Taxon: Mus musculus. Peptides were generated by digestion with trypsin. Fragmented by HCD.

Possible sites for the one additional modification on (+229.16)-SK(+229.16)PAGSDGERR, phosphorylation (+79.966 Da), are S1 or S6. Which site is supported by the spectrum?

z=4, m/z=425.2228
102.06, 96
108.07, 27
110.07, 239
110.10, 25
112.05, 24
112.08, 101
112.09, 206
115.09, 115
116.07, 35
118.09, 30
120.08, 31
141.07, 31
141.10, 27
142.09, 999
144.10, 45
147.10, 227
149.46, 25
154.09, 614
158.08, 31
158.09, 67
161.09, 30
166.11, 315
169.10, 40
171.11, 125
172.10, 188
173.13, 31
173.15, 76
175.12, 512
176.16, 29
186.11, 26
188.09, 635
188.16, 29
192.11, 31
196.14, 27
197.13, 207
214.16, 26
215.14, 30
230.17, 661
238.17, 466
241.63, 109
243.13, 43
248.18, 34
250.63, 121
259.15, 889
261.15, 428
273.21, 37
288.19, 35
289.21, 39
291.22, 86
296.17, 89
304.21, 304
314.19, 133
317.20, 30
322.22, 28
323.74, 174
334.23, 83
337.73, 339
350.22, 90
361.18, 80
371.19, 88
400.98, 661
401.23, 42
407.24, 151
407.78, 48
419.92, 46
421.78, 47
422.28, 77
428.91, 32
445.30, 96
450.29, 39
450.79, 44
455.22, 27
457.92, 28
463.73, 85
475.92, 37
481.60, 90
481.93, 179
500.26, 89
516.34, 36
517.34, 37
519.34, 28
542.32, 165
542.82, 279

On the basis of b2^2 at 337.73, b4^2 at 421.78 and b5^2 at 450.29, the site that fits is S6, not S1. The site is S6, and the peptide is written (+229.16)-SK(+229.16)PAGS(+79.97)DGERR.

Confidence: near certain
Peak identities: 259.15 -> y4^2, 230.17 -> intact tag, 175.12 -> y1, 337.73 -> b2^2, 166.11 -> y2^2, 112.09 -> immonium R-NH3, 542.32 -> b7-H3PO4^2, 314.19 -> y2-NH3, 250.63 -> y4-NH3^2, 102.06 -> immonium E, 500.26 -> y4-NH3, 463.73 -> y9-H3PO4^2, 158.09 -> y1-NH3, 421.78 -> b4^2, 450.79 -> b5^2 isotope, 289.21 -> a1, 450.29 -> b5^2, 317.20 -> b1